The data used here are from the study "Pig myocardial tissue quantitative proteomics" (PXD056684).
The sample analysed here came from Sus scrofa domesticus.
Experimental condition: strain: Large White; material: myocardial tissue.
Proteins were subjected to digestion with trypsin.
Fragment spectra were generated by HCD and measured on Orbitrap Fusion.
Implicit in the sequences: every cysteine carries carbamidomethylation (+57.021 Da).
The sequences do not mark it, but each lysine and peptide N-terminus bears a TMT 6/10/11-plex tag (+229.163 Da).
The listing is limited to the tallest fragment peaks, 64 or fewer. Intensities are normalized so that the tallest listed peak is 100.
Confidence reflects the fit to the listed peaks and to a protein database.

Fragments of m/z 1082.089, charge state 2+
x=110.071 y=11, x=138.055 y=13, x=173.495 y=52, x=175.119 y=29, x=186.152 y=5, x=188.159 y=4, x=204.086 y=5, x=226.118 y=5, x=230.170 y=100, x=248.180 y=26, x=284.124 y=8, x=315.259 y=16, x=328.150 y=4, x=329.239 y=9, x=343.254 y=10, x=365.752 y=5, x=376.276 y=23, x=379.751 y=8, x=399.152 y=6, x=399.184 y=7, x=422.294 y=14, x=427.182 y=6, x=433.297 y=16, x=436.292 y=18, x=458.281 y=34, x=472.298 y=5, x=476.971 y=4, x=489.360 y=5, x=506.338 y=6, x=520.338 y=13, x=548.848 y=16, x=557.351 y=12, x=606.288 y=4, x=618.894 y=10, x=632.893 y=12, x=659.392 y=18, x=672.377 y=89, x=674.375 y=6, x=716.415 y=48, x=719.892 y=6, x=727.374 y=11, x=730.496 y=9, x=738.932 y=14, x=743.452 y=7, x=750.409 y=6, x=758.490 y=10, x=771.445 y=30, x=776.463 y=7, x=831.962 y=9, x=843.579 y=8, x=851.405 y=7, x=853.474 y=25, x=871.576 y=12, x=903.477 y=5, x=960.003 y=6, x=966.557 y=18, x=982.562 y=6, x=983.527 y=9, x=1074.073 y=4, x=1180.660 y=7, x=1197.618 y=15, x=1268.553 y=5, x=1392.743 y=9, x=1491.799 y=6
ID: IDVDVPDVDIHGPEGK
Match probability: 0.99
Alternative assignments: none
Modifications: only the fixed ones
Calculated monoisotopic mass: 2162.1625 Da
Matched intensity: 55%
Cleavages seen: 12 of 15
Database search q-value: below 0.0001
Stretches of unproven order: P6-D7, V8-D9, P13-E14
Matched peaks:
- 376.276: y1+
- 433.297: y2+
- 659.392: y4+
- 716.415: y5+
- 853.474: y6+
- 966.557: y7+
- 1180.660: y9+
- 1392.743: y11+
- 1491.799: y12+
- 343.254: b1+
- 458.281: b2+
- 557.351: b3+
- 672.377: b4+
- 771.445: b5+
- 983.527: b7+
- 1197.618: b9+
- 315.259: a1+
- 743.452: a5+
- 284.124: int. GPE
- 427.182: int. DVPD
- 110.071: H immonium
- 230.170: cleaved tag